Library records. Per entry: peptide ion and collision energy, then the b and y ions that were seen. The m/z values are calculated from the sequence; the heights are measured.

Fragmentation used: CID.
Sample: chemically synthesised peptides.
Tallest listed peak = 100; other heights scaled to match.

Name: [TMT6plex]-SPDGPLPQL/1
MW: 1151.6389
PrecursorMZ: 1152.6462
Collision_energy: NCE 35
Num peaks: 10
357.2133 6 y3
529.2819 100 b3
567.3501 1 y5
586.3034 7 b4
624.3715 7 y6
683.3562 7 b5
796.4402 79 b6
836.4512 61 y8
893.4930 2 b7
1021.5516 31 b8

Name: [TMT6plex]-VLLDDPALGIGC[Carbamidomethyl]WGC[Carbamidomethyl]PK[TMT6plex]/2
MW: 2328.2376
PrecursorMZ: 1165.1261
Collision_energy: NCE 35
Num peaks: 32
329.2386 2 b1
376.2757 1 y1
442.3227 9 b2
473.3285 16 y2
555.4067 8 b3
633.3591 3 y3
670.4337 36 b4
688.8544 1 y10++
690.3806 9 y4
772.8994 1 y12++
785.4606 100 b5
876.4599 8 y5
882.5134 2 b6
953.5505 9 b7
1036.4906 4 y6
1066.6345 15 b8
1093.5121 29 y7
1123.6560 8 b9
1206.5961 6 y8
1236.7401 13 b10
1263.6176 29 y9
1293.7616 2 b11
1376.7017 10 y10
1447.7388 3 y11
1453.7922 3 b12
1544.7915 88 y12
1639.8716 2 b13
1659.8185 19 y13
1696.8929 1 b14
1774.8453 4 y14
1856.9236 5 b15
1887.9294 3 y15

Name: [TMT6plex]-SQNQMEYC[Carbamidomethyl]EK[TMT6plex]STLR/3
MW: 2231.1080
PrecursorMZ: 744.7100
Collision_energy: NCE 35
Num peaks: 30
288.2030 5 y2
317.2022 10 b1
389.2507 2 y3
417.2740 25 y5++
445.2608 12 b2
476.2827 8 y4
481.7953 5 y6++
559.3038 12 b3
561.8105 8 y7++
643.3422 100 y8++
687.3623 38 b4
707.8635 12 y9++
773.3838 18 y10++
818.4028 18 b5
833.5406 8 y5
837.4131 10 y11++
878.9236 18 b10++
894.4345 22 y12++
922.4396 20 b11++
947.4454 62 b6
958.4638 25 y13++
962.5832 8 y6
972.9634 20 b12++
1029.5055 67 b13++
1110.5087 12 b7
1122.6139 10 y7
1270.5394 2 b8
1285.6772 8 y8
1399.5819 10 b9
1414.7197 5 y9

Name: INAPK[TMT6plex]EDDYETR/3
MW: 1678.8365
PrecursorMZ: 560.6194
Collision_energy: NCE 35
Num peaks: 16
228.1343 11 b2
276.1666 4 y2
299.1714 9 b3
377.2447 1 b5++
405.2092 1 y3
441.7660 2 b6++
499.2794 3 b7++
568.2725 3 y4
642.8171 5 y8++
683.2995 6 y5
691.3435 100 y9++
702.8459 2 b10++
726.8621 31 y10++
783.8835 6 y11++
798.3264 4 y6
927.3690 2 y7

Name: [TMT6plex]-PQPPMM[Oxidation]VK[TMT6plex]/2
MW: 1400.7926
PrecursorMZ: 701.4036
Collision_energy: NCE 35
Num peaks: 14
376.2757 18 y1
377.2137 3 y4++
455.2816 100 b2
474.2664 9 y6++
475.3441 9 y2
552.3343 4 b3
622.3796 6 y3
753.4200 2 y4
780.4276 5 b5
850.4728 7 y5
927.4630 4 b6
947.5256 67 y6
1026.5314 7 b7
1075.5841 1 y7

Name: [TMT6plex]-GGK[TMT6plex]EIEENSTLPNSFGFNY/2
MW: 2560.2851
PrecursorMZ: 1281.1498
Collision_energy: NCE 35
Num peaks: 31
647.2824 2 y5
701.4710 3 b3
701.8826 1 b9++
734.3144 2 y6
752.4064 4 b10++
808.9484 11 b11++
830.5136 4 b4
848.3574 1 y7
914.4963 5 b13++
943.5977 5 b5
945.4101 55 y8
958.0123 5 b14++
1031.5465 10 b15++
1058.4941 6 y9
1060.0573 9 b16++
1072.6403 7 b6
1109.5469 1 y17++
1133.5914 12 b17++
1159.5419 1 y10
1190.6129 16 b18++
1201.6829 9 b7
1246.5739 1 y11
1315.7258 7 b8
1360.6168 2 y12
1402.7578 6 b9
1489.6594 2 y13
1503.8055 14 b10
1616.8895 100 b11
1618.7020 2 y14
1827.9852 5 b13
1915.0173 2 b14

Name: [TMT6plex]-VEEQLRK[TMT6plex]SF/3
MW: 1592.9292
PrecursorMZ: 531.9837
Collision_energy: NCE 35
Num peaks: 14
166.0863 12 y1
253.1183 25 y2
329.2386 19 b1
440.2843 12 y5++
458.2812 75 b2
492.7874 12 b6++
504.3136 100 y6++
568.8349 100 y7++
587.3238 75 b3
610.3762 38 y3
633.3562 38 y8++
715.3824 50 b4
828.4664 6 b5
879.5613 12 y5